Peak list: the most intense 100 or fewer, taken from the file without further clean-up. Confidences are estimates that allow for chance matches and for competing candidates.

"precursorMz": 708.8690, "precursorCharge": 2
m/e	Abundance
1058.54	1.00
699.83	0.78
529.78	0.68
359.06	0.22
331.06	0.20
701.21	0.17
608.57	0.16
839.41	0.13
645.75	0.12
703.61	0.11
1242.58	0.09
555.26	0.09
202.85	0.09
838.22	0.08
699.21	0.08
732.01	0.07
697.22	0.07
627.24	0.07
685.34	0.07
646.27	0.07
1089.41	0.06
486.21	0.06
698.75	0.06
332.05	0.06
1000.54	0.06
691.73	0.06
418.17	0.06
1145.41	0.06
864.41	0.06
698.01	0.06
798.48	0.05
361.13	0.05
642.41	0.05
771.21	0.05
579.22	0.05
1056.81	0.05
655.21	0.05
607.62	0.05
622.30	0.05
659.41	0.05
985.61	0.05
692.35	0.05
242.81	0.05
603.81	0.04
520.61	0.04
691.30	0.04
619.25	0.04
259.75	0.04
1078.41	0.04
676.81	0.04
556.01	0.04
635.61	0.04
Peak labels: 361.13 (y3 +SVR), 418.17 (y4 +G), 555.26 (y5 +H), 697.22 (y7 +AA), 798.48 (y8 +T), 1058.54 (y10 +PY), 529.78 (y10(2+)), 579.22 (y11(2+) +V), 202.85 (b2 +AM), 359.06 (b4 +GV), 619.25 (b6 +PY), 1242.58 (b13), 331.06 (a4), 692.35 (a7), 699.83 (precursor-18(2+))
Leading candidate: AMGVPYTAAHGSVR
Est. probability: 0.99
Elemental formula: C61H97N19O18S
Monoisotopic mass: 1415.6980 Da
Protein match: Cysteine desulfurase (dsmv_0407, S7TP40)
Observed mass: 1415.723 Da

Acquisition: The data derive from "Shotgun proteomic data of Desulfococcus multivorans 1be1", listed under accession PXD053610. Species of origin: Desulfococcus multivorans DSM 2059. Recorded for this sample: strain: 1be1 (DSM 2059); material: cells; extract: whole-cell lysate, tryptic digest (soluble proteins, shotgun). Proteins were subjected to digestion with trypsin. The instrument in this experiment was Bruker Daltonics amaZon series. Fragment tolerance: 0.5 m/z.